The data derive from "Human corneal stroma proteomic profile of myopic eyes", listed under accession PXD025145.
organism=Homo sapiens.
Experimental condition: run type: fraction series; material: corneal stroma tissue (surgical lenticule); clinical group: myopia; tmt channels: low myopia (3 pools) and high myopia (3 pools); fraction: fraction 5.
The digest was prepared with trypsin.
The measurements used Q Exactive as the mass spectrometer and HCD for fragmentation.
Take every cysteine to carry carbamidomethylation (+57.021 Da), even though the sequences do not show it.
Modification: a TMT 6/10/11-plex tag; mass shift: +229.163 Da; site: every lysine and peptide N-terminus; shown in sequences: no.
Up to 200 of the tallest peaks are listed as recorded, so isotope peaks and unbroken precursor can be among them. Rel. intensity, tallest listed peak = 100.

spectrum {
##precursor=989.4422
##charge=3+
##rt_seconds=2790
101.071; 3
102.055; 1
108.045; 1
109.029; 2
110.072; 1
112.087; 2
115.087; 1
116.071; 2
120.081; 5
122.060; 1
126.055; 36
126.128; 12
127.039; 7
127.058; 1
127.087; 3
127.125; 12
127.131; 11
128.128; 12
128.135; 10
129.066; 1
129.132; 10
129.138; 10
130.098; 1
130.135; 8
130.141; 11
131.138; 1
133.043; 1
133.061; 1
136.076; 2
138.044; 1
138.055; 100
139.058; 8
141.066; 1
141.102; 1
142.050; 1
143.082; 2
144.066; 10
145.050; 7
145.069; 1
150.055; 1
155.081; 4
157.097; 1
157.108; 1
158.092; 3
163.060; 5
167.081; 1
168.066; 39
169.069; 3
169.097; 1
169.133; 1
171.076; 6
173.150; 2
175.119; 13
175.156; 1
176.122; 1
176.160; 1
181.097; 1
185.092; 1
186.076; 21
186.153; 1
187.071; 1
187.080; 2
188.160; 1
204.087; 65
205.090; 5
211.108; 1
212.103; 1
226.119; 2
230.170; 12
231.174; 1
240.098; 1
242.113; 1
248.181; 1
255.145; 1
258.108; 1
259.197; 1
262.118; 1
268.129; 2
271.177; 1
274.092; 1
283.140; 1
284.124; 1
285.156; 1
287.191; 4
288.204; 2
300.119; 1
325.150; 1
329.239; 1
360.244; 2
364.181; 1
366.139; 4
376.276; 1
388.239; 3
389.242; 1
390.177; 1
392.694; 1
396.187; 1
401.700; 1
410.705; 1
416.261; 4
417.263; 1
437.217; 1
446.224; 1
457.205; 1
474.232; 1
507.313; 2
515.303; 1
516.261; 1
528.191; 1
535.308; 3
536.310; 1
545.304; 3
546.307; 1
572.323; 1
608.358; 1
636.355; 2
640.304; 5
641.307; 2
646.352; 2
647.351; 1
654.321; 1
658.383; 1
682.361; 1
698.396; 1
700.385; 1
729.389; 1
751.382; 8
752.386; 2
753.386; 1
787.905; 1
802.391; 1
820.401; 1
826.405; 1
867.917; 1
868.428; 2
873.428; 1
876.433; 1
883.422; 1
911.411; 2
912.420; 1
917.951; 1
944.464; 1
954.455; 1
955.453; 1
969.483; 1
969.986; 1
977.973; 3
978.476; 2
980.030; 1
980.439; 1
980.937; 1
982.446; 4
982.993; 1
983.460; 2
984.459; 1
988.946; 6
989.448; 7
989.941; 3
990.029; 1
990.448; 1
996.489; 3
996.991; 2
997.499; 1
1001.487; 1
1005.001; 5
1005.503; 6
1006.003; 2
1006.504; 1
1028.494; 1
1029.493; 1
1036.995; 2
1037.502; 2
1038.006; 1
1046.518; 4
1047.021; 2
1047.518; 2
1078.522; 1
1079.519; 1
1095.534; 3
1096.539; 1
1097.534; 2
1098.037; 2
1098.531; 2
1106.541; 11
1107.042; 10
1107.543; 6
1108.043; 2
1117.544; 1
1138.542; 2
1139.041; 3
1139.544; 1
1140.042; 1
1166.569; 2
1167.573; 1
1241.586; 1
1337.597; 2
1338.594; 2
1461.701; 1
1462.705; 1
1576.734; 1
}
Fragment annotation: 175.119: y1; 288.204: y2; 416.261: y3; 545.304: y4; 646.352: y5; 287.191: b1; 388.239: b2; 535.308: b3; 636.355: b4; 751.382: b5; 911.411: b6; 982.446: b7; 1095.534: b8; 1166.569: b9; 157.108: y1-H2O; 158.092: y1-NH3; 729.389: y6-CH4SO; 259.197: a1; 360.244: a2; 507.313: a3; 608.358: a4; 883.422: a6; 954.455: a7; 138.055: ox HexNAc fragment; 144.066: ox HexNAc fragment; 168.066: ox HexNAc-2H2O; 186.076: ox HexNAc-H2O; 204.087: ox HexNAc; 366.139: ox HexHexNAc; 1036.995: Y0++; 1138.542: Y1++; 240.098: int. EQ-H2O; 258.108: int. EQ; 101.071: immonium Q; 102.055: immonium E; 112.087: immonium R-NH3; 120.081: immonium F; 133.043: immonium C(cam); 230.170: intact tag; 126.128: reporter ion; 127.125: reporter ion; 127.131: reporter ion; 128.128: reporter ion; 128.135: reporter ion; 129.132: reporter ion; 129.138: reporter ion; 130.135: reporter ion; 130.141: reporter ion; 131.138: reporter ion; 139.058: ox HexNAc fragment M+1; 145.069: ox HexNAc fragment M+1; 169.069: ox HexNAc-2H2O M+1; 176.122: y1 M+1; 187.080: ox HexNAc-H2O M+1; 205.090: ox HexNAc M+1; 231.174: intact tag M+1; 389.242: b2 M+1; 417.263: y3 M+1; 536.310: b3 M+1; 546.307: y4 M+1; 647.351: y5 M+1; 752.386: b5 M+1; 753.386: b5 M+2; 912.420: b6 M+1; 955.453: a7 M+1; 1037.502: Y0++ M+1; 1038.006: Y0++ M+2; 1096.539: b8 M+1; 1139.041: Y1++ M+1; 1139.544: Y1++ M+2; 1140.042: Y1++ M+3; 1167.573: b9 M+1
Possible sequences:
* GTFTDCALAN(+892.32)M(+15.99)TEQIR isolated at M+1, very likely, 90%
Monoisotopic mass: 2964.3042 Da
Intensity explained: 65%
Bond coverage: 14 of 15
Protein match: Collagen alpha-2(VI) chain (COL6A2, P12110)
Protein's organism: Homo sapiens
Measured neutral mass: 2965.305 Da (M+1 peak)
Residues the ladder does not order: N10-M11